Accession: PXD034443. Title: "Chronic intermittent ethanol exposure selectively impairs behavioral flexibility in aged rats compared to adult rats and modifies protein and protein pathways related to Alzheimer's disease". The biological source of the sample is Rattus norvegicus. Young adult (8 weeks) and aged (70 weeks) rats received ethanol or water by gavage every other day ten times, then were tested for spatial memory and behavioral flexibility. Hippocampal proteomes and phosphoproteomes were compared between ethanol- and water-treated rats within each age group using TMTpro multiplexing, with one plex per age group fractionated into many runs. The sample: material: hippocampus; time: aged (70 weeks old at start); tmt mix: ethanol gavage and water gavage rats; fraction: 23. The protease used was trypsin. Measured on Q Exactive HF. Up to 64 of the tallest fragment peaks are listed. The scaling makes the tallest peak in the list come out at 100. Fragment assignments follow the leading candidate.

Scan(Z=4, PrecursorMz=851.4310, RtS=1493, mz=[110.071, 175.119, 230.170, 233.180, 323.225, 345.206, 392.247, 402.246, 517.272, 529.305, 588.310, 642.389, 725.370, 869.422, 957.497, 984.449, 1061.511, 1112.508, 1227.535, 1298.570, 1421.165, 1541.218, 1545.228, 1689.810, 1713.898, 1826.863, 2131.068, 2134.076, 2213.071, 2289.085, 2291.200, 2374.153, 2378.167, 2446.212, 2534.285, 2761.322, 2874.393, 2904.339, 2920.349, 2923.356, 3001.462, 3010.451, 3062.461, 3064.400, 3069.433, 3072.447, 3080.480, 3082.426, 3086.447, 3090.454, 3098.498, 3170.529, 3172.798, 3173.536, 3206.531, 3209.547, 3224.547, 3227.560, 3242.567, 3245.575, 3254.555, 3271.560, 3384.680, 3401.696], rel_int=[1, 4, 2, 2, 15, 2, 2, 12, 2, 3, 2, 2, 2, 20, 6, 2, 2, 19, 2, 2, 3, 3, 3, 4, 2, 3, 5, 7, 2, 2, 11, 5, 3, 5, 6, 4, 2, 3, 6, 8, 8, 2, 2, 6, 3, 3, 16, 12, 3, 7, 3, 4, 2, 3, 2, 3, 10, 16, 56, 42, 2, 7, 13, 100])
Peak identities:
175.119	y1 +R
1061.511	y10-NH3
3010.451	b23-H2O
3098.498	b24-NH3
110.071	imm(H)
Putative peptide: (tmtpro)-VTIPRPHQIRC(cam)NC(cam)VEC(cam)VSSSEVDSLR
P(correct): 0.15
Runners-up: (tmtpro)-NMFDGDRTESC(triox)LVSGMQVLLALLEPRR 0.10